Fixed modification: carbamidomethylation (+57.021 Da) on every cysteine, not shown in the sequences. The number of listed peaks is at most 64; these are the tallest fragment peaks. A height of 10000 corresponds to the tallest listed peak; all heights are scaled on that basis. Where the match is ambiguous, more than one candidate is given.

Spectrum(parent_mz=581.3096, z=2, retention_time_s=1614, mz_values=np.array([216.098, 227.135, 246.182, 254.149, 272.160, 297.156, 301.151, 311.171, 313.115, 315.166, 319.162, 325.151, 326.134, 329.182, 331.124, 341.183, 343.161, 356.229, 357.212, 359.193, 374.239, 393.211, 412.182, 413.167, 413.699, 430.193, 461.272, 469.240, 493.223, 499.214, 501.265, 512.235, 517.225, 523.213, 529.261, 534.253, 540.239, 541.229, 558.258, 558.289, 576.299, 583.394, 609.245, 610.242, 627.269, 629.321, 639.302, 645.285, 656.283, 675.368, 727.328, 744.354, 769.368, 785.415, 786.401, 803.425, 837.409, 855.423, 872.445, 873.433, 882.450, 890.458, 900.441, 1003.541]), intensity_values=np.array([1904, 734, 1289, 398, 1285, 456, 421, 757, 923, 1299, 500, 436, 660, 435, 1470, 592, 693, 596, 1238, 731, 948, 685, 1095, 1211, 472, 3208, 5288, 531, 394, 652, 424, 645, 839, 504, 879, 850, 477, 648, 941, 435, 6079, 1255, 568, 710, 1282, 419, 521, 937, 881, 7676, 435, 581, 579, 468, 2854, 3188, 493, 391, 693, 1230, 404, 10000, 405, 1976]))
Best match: SALSQVDSQVK
Certainty: 99%
Calculated mass: 1160.6037 Da
Precursor error: +0.8 ppm
Matched intensity: 71%
Bonds covered: 8 of 10
Precursor neutral mass: 1160.605 Da
Order taken from the database: S1-A2, V10-K11
Peak assignments: 890.458 is y8; 675.368 is y6; 576.299 is y5; 461.272 is y4; 430.193 is int(SQVD); 803.425 is y7; 786.401 is y7-17; 1003.541 is y9; 216.098 is int(SQ); 331.124 is int(DSQ); 315.166 is int(SQV); 246.182 is y2; 272.160 is b3; 357.212 is y3-17; 873.433 is y8-17; 374.239 is y3; 313.115 is int(DSQ-18); 359.193 is b4; 872.445 is y8-18; 343.161 is int(QVD); 393.211 is y7-18^2; 356.229 is y3-18; 341.183 is b4-18; 469.240 is b5-18; 785.415 is y7-18; 297.156 is int(SQV-18); 558.289 is y5-18; 329.182 is y6-18^2; 254.149 is b3-18

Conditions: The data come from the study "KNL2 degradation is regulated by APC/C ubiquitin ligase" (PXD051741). Source organism: Arabidopsis thaliana. Experimental condition: extract: IgG bead affinity purification, in-gel tryptic digest. Cleavage enzyme: trypsin. Instrument = maXis.